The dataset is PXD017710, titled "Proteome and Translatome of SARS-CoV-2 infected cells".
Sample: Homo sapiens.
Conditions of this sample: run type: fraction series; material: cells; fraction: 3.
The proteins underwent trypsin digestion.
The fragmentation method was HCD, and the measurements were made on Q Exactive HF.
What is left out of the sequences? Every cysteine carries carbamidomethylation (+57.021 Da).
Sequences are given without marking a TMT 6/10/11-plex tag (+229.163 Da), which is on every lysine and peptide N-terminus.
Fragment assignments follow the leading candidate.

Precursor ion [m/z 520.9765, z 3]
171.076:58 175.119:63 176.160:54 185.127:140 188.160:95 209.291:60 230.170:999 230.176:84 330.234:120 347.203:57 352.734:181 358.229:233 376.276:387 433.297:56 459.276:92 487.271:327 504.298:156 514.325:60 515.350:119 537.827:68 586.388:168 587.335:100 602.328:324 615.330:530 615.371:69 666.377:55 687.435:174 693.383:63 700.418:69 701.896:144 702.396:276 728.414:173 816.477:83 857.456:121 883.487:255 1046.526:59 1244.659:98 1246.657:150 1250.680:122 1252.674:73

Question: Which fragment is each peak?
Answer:
cleaved tag 230.170
a1 330.234
y4++ 352.734
b1 358.229
y1 376.276
a2 459.276
b2 487.271
y2-NH3 515.350
y7++ 537.827
y3-NH3 586.388
a3 587.335
b3 615.330
y4-NH3 687.435
a4 700.418
b4 728.414
y5-NH3 816.477
b5 857.456

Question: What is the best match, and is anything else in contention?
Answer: QEQLETARK
Probability correct: 99%

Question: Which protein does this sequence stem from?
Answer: Glycerol-3-phosphate dehydrogenase, mitochondrial (GPD2, P43304), residues 589 to 597.

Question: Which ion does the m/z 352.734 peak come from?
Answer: m/z 352.734: y4++, the last 4 residues (TARK), charge 2+.

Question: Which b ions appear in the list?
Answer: b1, b2, b3, b4 and b5.

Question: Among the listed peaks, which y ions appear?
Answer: y1, y4 and y7.